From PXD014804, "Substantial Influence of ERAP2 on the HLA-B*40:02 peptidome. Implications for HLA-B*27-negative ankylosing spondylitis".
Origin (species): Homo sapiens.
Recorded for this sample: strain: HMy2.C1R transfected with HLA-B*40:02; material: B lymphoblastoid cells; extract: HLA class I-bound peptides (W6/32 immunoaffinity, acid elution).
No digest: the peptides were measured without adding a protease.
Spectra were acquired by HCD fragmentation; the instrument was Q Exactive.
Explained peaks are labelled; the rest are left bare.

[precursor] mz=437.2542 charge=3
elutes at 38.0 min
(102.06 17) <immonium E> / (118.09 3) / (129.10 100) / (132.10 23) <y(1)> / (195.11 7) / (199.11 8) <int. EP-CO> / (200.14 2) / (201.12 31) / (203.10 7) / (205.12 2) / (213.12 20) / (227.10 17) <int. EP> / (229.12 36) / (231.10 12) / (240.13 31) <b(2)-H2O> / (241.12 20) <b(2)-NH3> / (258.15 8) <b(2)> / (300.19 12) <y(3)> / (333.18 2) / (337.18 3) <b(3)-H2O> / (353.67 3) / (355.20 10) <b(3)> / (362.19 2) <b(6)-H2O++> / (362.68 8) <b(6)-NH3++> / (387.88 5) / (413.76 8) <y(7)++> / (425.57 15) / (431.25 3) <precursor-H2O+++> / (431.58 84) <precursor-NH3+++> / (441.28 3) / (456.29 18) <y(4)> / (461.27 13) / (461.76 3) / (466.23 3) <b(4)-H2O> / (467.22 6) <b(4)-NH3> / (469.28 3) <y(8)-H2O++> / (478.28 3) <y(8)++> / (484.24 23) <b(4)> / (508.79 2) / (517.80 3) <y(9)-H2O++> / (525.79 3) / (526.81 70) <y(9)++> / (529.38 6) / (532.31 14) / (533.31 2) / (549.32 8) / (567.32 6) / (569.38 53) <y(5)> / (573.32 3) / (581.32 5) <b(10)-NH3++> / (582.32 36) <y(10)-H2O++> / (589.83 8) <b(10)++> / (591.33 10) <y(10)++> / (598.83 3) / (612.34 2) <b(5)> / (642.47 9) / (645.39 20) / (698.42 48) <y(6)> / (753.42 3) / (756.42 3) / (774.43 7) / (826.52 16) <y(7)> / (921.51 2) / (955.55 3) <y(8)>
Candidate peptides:
1. KEPEKEIRPAL, very strong
Mods: none | Molecular formula: C58H100N16O18 | Error: +0.5 ppm | Bond coverage: 9 of 10 | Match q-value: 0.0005 | Organism: Homo sapiens | Measured neutral mass: 1308.741 Da